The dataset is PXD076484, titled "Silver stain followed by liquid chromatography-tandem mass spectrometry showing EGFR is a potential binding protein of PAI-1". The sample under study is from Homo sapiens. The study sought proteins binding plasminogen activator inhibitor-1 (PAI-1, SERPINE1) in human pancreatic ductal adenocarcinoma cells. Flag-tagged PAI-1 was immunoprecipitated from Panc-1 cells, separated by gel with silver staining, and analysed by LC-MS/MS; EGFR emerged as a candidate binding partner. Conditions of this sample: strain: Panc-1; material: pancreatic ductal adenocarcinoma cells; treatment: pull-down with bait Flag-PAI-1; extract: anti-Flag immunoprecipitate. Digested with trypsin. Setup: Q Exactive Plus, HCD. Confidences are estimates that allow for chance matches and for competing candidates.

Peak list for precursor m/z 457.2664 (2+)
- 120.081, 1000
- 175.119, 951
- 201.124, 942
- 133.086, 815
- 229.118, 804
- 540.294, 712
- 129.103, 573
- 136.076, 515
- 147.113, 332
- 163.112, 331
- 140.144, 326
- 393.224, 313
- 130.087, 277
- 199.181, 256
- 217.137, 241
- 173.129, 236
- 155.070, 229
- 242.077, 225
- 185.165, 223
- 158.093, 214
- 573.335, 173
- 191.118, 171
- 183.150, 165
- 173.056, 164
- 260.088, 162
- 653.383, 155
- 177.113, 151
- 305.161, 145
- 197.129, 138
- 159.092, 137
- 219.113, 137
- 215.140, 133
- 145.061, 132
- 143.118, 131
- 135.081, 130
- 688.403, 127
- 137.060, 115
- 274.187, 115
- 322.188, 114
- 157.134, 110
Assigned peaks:
y1+ +K 147.11
b3+ +HLA 322.19
b4+ +A 393.22
b5+ +F 540.29
b6+ +I 653.38
y1-H2O+ 129.10
y1-NH3+ 130.09
immonium F 120.08
Call: HLAAFINK - almost certain
Precursor error: +0.1 ppm | Intensity explained: 28% | Cleavages seen: 5 of 7 | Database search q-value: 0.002 | Stretches of unproven order: H1-A3